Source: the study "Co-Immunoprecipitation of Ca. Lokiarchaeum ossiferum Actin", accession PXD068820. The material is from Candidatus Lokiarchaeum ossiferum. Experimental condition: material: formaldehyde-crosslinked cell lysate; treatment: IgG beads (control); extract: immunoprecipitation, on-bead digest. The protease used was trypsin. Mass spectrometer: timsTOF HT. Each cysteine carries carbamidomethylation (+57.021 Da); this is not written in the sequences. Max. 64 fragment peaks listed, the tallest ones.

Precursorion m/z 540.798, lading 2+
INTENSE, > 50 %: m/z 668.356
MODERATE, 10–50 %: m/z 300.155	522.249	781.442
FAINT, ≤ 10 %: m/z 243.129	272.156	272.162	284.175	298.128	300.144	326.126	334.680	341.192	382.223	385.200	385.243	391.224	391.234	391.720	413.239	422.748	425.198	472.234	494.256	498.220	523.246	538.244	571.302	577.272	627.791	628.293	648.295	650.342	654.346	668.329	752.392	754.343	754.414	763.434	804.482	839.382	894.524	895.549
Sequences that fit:
* GEIIPVMGHK - 0.60
* GELIPVMGHK - 0.35
Neutral mass: 1079.581 Da
Peak identities for the first candidate: 668.356 (y6), 781.442 (y7), 300.155 (b3), 522.249 (internal PVMGH), 472.234 (y4), 571.302 (y5), 894.524 (y8), 341.192 (y3), 334.680 (y6++), 272.162 (a3), 391.224 (y7++), 326.126 (internal MGH), 413.239 (b4), 385.243 (a4), 425.198 (internal VMGH), 284.175 (y2)